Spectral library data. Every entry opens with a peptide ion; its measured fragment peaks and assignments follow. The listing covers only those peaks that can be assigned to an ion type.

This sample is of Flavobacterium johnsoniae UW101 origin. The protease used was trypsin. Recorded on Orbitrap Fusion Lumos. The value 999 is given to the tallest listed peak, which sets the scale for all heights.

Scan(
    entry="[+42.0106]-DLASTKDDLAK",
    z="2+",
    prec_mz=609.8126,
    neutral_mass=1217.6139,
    ions=[(129.102,499,"y1-H2O"),(130.086,153,"y1-NH3"),(147.112,369,"y1"),(200.139,60,"y2-H2O"),(201.123,136,"y2-NH3"),(218.149,213,"y2"),(229.118,116,"int(DL)"),(243.133,999,"a2"),(253.118,198,"b2-H2O"),(271.128,461,"b2"),(300.156,36,"int(DLA)"),(324.155,67,"b3-H2O"),(331.233,128,"y3"),(342.165,95,"b3"),(378.180,89,"b7-H2O 2+"),(395.717,54,"y7 2+"),(415.182,48,"int(DDLA)"),(439.235,104,"y8 2+"),(446.260,103,"y4"),(472.239,59,"int(KDDL)"),(474.754,163,"y9 2+"),(531.295,133,"y10 2+"),(543.277,78,"y5-H2O"),(561.286,141,"y5"),(600.807,237,"precursor-H2O 2+"),(689.381,86,"y6"),(773.369,62,"b7"),(790.428,175,"y7"),(877.459,587,"y8"),(888.390,112,"b8"),(930.483,57,"y9-H2O"),(948.497,684,"y9")]
)
Confidence: 85%

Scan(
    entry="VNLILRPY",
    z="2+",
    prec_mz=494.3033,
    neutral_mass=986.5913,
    ions=[(186.124,88,"a2"),(197.092,133,"b2-NH3"),(214.119,726,"b2"),(227.175,73,"int(LI)"),(279.134,241,"y2"),(327.203,161,"b3"),(383.277,53,"int(ILR)"),(435.235,104,"y3"),(496.361,69,"int(LILR)"),(548.319,999,"y4"),(661.403,723,"y5"),(774.487,795,"y6"),(888.531,343,"y7")]
)
Confidence: 99%

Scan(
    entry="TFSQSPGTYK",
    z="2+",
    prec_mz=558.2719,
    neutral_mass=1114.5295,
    ions=[(221.127,280,"a2"),(249.122,232,"b2"),(310.173,51,"y2"),(425.208,107,"y8-H2O 2+"),(434.214,49,"y8 2+"),(533.234,33,"b5-H2O"),(549.266,910,"precursor-H2O 2+"),(551.237,36,"b5"),(565.295,101,"y5"),(652.329,197,"y6"),(780.389,56,"y7"),(867.419,999,"y8")]
)
Confidence: 99%